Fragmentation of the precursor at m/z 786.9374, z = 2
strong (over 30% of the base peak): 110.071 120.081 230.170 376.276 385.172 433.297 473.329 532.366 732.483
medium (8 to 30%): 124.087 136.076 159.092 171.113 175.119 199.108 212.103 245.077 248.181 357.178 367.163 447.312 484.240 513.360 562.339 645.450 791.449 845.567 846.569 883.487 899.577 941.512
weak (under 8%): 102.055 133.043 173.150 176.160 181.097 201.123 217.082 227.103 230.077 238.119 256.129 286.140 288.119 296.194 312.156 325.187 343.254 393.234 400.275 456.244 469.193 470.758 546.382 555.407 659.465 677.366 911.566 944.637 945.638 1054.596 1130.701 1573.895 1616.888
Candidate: DEPTGEVLSLVGK(tmt) - firm
Modifications: a TMT 6/10/11-plex tag on K13 | Explained intensity: 49% | Backbone bonds with an ion: 9 of 12 | From protein: U5 small nuclear ribonucleoprotein 200 kDa helicase (SNRNP200, O75643) | Species: Homo sapiens | Precursor neutral mass: 1571.860 Da | Order not shown by the fragments: D1-E2, P3-T4, G5-E6
Ion assignments: 102.055 immonium E, 217.082 a2, 230.170 cleaved tag, 238.119 internal PTG-H2O, 245.077 b2, 256.129 internal PTG, 286.140 internal GEV, 288.119 internal TGE, 376.276 y1, 385.172 internal EPTG, 433.297 y2, 484.240 internal PTGEV, 532.366 y3, 645.450 y4, 732.483 y5, 845.567 y6, 944.637 y7, 1130.701 y9

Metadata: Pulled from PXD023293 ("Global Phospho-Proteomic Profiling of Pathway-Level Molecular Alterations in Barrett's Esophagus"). Sample origin: Homo sapiens. Digestion protease: trypsin. Instrument: Q Exactive HF-X. These are deconvoluted peaks, so an ion of higher charge, the precursor included, can appear at its 1+ m/z.